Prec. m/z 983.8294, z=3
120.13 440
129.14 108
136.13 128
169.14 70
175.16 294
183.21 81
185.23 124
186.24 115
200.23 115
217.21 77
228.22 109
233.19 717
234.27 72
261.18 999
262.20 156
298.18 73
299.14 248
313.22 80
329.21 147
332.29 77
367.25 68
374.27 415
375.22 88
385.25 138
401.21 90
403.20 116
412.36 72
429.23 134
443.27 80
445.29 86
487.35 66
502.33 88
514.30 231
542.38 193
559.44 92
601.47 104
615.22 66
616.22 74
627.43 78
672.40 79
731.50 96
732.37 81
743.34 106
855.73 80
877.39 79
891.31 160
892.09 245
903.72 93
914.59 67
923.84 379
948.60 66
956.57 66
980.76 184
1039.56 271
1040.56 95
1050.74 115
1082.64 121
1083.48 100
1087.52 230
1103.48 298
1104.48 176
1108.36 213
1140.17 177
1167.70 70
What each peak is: immonium F 120.13, y1 175.16, a2 233.19, b2 261.18, b3 374.27, b3 M+1 375.22, y3-H2O 385.25, y3 403.20, b4 445.29, y4 502.33, b5-NH3 542.38, b5 559.44, y5 601.47, b6 672.40, y7 877.39, y16-H2O²⁺ 914.59, y16²⁺ or b17²⁺ 923.84, y17²⁺ 980.76, y19²⁺ 1082.64, b10-NH3 1087.52, y9 1103.48, y9 M+1 1104.48
Possible sequences:
* FLLANLNGFNPATDMVKPEEM[Oxidation]VVLDR [moderate]
* FLLANLNGFNPATDM[Oxidation]VKPEEMVVLDR [very weak]
Same sequence; the site is what is uncertain.

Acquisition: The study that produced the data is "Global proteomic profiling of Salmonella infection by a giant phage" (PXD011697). Experimental condition: organism: Salmonella enterica serovar Typhimurium; material: cells; medium: M9CA medium with glucose. Cleaved with trypsin. Tandem mass spectra were obtained on Orbitrap Fusion Lumos. Fragment masses are of low resolution, good to about 0.5 m/z.